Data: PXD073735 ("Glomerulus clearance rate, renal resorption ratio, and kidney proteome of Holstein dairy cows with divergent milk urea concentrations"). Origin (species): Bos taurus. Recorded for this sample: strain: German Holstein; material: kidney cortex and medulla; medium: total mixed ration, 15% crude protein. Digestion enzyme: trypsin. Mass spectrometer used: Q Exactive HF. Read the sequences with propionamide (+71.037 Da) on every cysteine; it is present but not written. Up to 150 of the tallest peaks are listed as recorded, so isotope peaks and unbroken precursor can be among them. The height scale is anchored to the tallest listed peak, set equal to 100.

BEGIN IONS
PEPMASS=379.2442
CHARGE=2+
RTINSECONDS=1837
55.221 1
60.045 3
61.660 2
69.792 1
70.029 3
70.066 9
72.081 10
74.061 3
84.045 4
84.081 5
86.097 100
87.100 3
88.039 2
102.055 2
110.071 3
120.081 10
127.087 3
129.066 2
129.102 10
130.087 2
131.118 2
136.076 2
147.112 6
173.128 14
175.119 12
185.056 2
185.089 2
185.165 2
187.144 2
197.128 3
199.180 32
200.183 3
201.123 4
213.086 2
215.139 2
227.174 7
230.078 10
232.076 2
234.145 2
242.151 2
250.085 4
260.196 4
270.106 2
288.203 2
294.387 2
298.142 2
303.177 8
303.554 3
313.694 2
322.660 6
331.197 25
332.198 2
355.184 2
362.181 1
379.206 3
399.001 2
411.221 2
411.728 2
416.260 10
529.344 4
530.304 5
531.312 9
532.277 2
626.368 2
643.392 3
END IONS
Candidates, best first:
#1 LLTVPSK (70%)
Precursor neutral mass: 756.474 Da
Peak annotations:
* 147.11 = y1
* 234.15 = y2
* 331.20 = y3
* 531.31 = y5
* 227.17 = b2
* 129.10 = y1-H2O
* 130.09 = y1-NH3
* 313.69 = y6-H2O++
* 199.18 = a2
* 173.13 = TV-CO internal
* 187.14 = LT-CO internal
* 197.13 = VP internal
* 201.12 = TV internal
* 215.14 = LT internal
* 60.05 = immonium S
* 70.07 = immonium P
* 72.08 = immonium V
* 74.06 = immonium T
* 84.08 = immonium K-NH3
* 86.10 = immonium L/I
* 87.10 = immonium L/I 13C
* 200.18 = a2 13C
* 332.20 = y3 13C